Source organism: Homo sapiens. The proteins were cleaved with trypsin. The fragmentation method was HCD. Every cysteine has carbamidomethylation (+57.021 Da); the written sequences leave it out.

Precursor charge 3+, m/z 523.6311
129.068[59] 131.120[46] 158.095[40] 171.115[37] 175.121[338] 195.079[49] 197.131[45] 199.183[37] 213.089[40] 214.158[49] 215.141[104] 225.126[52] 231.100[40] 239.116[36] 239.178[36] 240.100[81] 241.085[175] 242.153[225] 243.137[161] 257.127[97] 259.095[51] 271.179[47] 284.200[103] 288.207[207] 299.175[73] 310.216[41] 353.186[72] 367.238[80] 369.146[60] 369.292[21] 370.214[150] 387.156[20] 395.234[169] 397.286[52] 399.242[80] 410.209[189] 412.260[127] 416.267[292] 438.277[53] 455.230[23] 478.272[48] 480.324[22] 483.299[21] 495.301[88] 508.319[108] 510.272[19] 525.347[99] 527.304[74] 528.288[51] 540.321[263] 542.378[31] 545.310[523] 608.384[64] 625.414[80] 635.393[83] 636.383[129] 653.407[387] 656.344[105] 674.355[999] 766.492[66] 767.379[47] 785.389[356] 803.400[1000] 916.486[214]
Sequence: LQQLGLLEEEQLR
Conf.: confident, 99%
Mods: none; Calculated monoisotopic mass: 1567.8570 Da; Precursor mass error: +9.2 ppm; Share of listed intensity explained: 82%; Source protein: CD209 antigen (CD209, Q9NNX6); Measured neutral mass: 1567.871 Da
Marked peaks: y1-17 (158.095), LG internal (171.115), y1 (175.121), a2 (214.158), LE-28 internal (215.141), b2-17 (225.126), EE-28 internal (231.100), EE-18 internal (241.085), b2 (242.153), LE internal (243.137), QQ internal (257.127), EE internal (259.095), y2-17 (271.179), LGL internal (284.200), y2 (288.207), QLG internal (299.175), b3-17 (353.186), EEQ-18 internal (369.146), b3 (370.214), EEQ internal (387.156), LGLL internal (397.286), y3-17 (399.242), QLGL internal (412.260), y3 (416.267), b4 (483.299), y4-18 (527.304), y4-17 (528.288), b5 (540.321), y4 (545.310), a6 (625.414), b6-18 (635.393), b6-17 (636.383), b6 (653.407), y5-18 (656.344), y5 (674.355), b7 (766.492), y6-18 (785.389), y6 (803.400), y7 (916.486)